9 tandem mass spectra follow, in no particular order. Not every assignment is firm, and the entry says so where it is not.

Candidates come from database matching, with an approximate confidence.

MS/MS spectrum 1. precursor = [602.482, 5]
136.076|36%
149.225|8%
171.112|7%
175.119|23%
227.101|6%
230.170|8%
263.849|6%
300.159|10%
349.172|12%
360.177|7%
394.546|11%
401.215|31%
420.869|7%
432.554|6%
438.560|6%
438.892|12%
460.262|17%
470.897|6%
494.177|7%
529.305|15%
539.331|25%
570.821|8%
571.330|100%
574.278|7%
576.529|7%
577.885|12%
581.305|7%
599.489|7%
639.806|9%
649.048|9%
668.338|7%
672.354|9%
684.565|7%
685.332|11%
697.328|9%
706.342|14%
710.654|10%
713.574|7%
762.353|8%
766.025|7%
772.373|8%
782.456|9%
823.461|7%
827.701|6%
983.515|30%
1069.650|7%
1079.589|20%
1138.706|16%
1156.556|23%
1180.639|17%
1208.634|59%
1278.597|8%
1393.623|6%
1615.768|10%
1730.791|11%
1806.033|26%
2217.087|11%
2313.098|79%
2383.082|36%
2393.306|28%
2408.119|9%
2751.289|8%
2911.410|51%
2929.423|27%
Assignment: [TMTpro]-SHPRPAEEYEDDAERRS[Phospho]PTPER [0.70]; alternatively [TMTpro]-SHPRPAEEYEDDAERRSPT[Phospho]PER [0.25]
Protein's organism: Mus musculus
Annotated peaks for the leading candidate: y1 at 175.119; y3 at 401.215; y5 2+ at 300.159; y8 3+ at 360.177; y10 at 1278.597; y10 2+ at 639.806; y11 at 1393.623; b2 at 529.305; b4 at 782.456; b7 at 1079.589; b8 at 1208.634; b11 at 1615.768; b12 at 1730.791; y5-H2O at 581.305; y6-H3PO4 at 668.338; b17-H3PO4 2+ at 1156.556; a8 at 1180.639; imm(Y) at 136.076

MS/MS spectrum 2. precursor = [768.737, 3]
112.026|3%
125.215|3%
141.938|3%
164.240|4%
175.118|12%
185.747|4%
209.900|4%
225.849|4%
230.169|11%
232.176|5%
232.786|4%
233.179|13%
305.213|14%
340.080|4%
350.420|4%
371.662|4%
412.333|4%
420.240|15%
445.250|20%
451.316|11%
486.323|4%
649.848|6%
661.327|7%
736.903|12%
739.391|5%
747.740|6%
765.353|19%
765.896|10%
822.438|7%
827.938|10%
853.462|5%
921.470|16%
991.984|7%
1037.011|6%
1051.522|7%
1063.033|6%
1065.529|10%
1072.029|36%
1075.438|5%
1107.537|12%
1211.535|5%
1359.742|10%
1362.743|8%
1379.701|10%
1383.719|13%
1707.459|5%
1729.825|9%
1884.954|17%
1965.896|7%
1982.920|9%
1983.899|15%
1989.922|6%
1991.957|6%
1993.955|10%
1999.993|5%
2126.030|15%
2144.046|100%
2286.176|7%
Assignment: [TMTpro]-DTEDK[TMTpro]GEFLSEGGGVR [0.99]
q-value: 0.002
Protein's organism: Mus musculus
Annotated peaks: y1 at 175.118; y5 at 445.250; y7 at 661.327; y9 at 921.470; y11 at 1107.537; y13 2+ at 827.938; y15 at 1884.954; b1 at 420.240; b4 at 765.353; b7 at 1383.719; b8 2+ at 765.896; b9 2+ at 822.438; tag ion at 305.213

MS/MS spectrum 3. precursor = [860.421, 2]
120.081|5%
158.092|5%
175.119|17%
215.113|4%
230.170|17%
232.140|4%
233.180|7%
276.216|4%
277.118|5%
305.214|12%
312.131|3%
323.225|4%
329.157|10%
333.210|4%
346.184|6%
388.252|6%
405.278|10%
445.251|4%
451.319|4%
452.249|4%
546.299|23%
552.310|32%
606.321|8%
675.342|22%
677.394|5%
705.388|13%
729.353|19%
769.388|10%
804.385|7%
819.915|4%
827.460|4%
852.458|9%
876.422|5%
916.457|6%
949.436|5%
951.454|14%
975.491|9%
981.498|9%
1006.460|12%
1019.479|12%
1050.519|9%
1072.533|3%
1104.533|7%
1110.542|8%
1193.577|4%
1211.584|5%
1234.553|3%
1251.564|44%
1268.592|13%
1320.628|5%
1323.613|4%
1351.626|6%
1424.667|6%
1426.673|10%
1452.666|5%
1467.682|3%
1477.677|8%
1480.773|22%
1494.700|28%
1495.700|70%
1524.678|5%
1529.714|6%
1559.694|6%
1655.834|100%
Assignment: [TMTpro]-M[Oxidation]W[Dioxidation]VFEETVNGR [0.90]
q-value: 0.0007
Protein's organism: Mus musculus
Annotated peaks: y1 at 175.119; y2 at 232.140; y3 at 346.184; y4 at 445.251; y5 at 546.299; y6 at 675.342; y7 at 804.385; y8 at 951.454; y9 at 1050.519; y10 at 1268.592; b1 at 452.249; b3 at 769.388; b4 at 916.457; y1-NH3 at 158.092; y2-NH3 at 215.113; y3-NH3 at 329.157; y10-NH3 at 1251.564; b2-CH4SO at 606.321; b3-CH4SO at 705.388; b4-CH4SO at 852.458; b5-CH4SO at 981.498; b6-CH4SO at 1110.542; b7-CH4SO at 1211.584; imm(F) at 120.081; tag ion at 305.214

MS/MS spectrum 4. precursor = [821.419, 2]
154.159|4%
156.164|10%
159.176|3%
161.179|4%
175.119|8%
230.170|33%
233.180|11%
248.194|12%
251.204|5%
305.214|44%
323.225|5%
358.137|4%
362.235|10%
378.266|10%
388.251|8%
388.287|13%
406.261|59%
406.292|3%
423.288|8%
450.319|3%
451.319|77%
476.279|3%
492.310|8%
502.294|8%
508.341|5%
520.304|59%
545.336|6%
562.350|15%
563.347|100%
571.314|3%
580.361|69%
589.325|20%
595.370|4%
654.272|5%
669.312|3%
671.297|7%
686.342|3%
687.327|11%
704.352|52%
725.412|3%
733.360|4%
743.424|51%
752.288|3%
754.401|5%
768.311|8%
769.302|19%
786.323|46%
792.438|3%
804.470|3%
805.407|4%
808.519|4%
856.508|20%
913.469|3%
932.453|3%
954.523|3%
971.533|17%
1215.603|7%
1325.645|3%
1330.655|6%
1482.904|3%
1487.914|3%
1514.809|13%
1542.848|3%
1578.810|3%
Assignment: [+304.2071]-TNC[+47.9847]DLYEK[+304.2071] [0.40]; alternatively something else [0.60]
Annotated peaks: y1 at 451.319; y2 at 580.361; y3 at 743.424; y4 at 856.508; y5 at 971.533; b1 at 406.261; b2 at 520.304; b3 at 671.297; b4 at 786.323; y2-H2O at 562.350; y3-H2O at 725.412; b2-H2O at 502.294; b3-NH3 at 654.272; b4-H2O at 768.311; b4-NH3 at 769.302; a1 at 378.266; a2 at 492.310; tag ion at 305.214

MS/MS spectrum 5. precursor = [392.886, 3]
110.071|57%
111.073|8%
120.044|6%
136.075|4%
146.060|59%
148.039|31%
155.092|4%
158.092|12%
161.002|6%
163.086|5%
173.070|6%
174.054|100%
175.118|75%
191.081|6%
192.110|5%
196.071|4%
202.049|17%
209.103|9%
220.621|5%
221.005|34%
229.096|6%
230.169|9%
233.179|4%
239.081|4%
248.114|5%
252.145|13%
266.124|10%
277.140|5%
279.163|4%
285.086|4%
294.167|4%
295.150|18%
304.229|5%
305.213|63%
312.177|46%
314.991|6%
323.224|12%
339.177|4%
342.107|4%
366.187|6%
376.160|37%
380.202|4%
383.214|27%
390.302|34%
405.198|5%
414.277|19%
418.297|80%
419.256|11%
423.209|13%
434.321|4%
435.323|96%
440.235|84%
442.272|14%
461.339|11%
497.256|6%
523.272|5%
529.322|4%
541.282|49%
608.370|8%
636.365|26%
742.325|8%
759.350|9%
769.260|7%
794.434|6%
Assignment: [TMTpro]-LW[Dioxidation]TGAHR [0.90]
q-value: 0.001
Protein's organism: Mus musculus
Annotated peaks: y1 at 175.118; y2 at 312.177; y3 at 383.214; y3 2+ at 192.110; y4 at 440.235; y4 2+ at 220.621; y5 at 541.282; y6 at 759.350; b1 at 418.297; b2 at 636.365; b4 at 794.434; y1-NH3 at 158.092; y2-H2O at 294.167; y2-NH3 at 295.150; y3-NH3 at 366.187; y4-NH3 at 423.209; y5-H2O at 523.272; y6-NH3 at 742.325; a1 at 390.302; a2 at 608.370; int AH at 209.103; int GAH at 266.124; imm(H) at 110.071; tag ion at 305.213; imm(H) iso1 at 111.073

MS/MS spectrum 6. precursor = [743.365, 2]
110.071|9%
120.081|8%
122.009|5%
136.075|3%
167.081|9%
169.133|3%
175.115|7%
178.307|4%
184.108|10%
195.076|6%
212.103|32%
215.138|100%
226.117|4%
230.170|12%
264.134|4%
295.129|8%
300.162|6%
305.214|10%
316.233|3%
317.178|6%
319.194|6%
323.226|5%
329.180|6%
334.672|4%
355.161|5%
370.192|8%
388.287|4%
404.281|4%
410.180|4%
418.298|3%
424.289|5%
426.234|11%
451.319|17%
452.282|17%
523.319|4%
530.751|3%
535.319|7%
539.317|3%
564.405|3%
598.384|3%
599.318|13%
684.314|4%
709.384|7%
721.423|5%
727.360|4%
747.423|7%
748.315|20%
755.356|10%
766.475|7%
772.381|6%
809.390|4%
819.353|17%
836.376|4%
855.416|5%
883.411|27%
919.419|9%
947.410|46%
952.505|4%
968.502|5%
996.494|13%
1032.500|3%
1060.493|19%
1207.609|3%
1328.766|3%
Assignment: [+304.2071]-FM[+15.9949]C[+45.9877]AQLPNPV [0.90]
Protein's organism: Mus musculus
Annotated peaks: y2 at 215.138; y3 at 329.180; y4 at 426.234; y5 at 539.317; b1 at 452.282; b2 at 599.318; b3 at 748.315; b4 at 819.353; b5 at 947.410; b6 at 1060.493; b2-CH4SO at 535.319; b3-CH4SO at 684.314; b4-CH4SO at 755.356; b5-CH4SO at 883.411; b6-CH4SO at 996.494; a1 at 424.289; a5 at 919.419; a6 at 1032.500; int PN-CO at 184.108; int PN at 212.103; imm(F) at 120.081; tag ion at 305.214

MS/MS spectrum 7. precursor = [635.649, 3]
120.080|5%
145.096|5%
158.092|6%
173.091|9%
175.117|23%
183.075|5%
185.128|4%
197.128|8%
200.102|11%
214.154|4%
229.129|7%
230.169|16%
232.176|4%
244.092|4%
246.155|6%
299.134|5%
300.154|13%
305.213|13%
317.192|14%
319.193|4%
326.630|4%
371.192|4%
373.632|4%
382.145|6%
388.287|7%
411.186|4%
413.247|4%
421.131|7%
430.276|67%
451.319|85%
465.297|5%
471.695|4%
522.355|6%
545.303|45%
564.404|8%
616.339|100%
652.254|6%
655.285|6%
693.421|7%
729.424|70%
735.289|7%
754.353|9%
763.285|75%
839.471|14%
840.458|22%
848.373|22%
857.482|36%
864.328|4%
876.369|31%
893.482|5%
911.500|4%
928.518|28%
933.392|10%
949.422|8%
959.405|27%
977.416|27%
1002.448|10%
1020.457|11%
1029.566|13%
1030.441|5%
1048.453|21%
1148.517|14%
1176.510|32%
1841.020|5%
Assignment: C[+45.9877]DRVDQLTAQLADLAAR [0.90]
Protein's organism: Mus musculus
Annotated peaks: y1 at 175.117; y2 at 246.155; y3 at 317.192; y4 at 430.276; y5 at 545.303; y6 at 616.339; y7 at 729.424; y8 at 857.482; y9 at 928.518; y10 at 1029.566; b3 at 421.131; b6 at 763.285; b6 2+ at 382.145; b7 at 876.369; b8 at 977.416; b9 at 1048.453; b10 at 1176.510; y1-NH3 at 158.092; y2-NH3 at 229.129; y4-NH3 at 413.247; y8-H2O at 839.471; y8-NH3 at 840.458; y9-NH3 at 911.500; b6-NH3 2+ at 373.632; b8-H2O at 959.405; b9-H2O at 1030.441; a6 at 735.289; a7 at 848.373; a8 at 949.422; a9 at 1020.457; a10 at 1148.517; int TA-CO at 145.096; int TA at 173.091; int LA at 185.128; int AQ at 200.102; int DQ at 244.092; int LAD at 300.154; int ADLA at 371.192

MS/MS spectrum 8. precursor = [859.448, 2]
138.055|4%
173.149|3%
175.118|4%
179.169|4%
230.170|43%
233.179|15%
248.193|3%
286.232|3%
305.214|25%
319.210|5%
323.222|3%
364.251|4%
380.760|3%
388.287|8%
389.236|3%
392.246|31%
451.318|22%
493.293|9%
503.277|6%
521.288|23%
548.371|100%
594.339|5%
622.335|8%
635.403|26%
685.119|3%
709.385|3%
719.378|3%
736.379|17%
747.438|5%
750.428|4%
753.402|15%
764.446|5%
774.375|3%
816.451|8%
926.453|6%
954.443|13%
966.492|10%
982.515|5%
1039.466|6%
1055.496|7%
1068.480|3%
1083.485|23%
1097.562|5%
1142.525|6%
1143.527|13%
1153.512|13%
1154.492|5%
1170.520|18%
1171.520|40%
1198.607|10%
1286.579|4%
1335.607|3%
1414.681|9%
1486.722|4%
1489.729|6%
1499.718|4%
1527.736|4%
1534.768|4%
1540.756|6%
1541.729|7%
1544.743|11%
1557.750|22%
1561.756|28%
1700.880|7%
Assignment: [TMTpro]-SETNW[Dioxidation]ESPK[TMTpro] [0.90]
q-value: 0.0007
Protein's organism: Mus musculus
Annotated peaks: y1 at 451.318; y2 at 548.371; y3 at 635.403; y4 at 764.446; y5 at 982.515; b1 at 392.246; b2 at 521.288; b3 at 622.335; b4 at 736.379; b5 at 954.443; b6 at 1083.485; b7 at 1170.520; b2-H2O at 503.277; a1 at 364.251; a2 at 493.293; a3 at 594.339; a5 at 926.453; a6 at 1055.496; a7 at 1142.525; tag ion at 305.214

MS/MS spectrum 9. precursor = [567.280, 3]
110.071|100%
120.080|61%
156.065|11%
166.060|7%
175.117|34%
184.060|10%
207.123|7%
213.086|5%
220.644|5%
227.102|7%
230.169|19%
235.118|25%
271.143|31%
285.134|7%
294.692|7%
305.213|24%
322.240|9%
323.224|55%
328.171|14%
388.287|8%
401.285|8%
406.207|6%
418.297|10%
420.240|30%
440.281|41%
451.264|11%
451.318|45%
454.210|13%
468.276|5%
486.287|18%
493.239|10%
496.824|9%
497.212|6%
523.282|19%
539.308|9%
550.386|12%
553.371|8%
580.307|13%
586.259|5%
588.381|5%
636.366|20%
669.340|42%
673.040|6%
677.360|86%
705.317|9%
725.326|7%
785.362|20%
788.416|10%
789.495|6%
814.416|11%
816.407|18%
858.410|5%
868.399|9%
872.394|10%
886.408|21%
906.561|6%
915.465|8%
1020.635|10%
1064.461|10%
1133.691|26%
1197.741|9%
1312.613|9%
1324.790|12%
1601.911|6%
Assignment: [+304.2071]-W[+31.9898]LC[+45.9877]THPELYR [0.40]; alternatively something else [0.60]
Annotated peaks: y1 at 175.117; y3 at 451.264; y4 at 580.307; y5 at 677.360; y6 at 814.416; y7 at 915.465; y8 at 1064.461; b1 at 523.282; b2 at 636.366; b3 at 785.362; b4 at 886.408; b4-H2O at 868.399; a4 at 858.410; imm(H) at 110.071; tag ion at 305.213

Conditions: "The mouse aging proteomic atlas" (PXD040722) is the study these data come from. The analysed material came from Mus musculus. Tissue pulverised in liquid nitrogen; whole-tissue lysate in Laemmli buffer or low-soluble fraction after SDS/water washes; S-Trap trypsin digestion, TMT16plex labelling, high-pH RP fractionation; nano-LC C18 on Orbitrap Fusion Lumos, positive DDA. Proteolysis: trypsin. MS instrument: Orbitrap Fusion Lumos.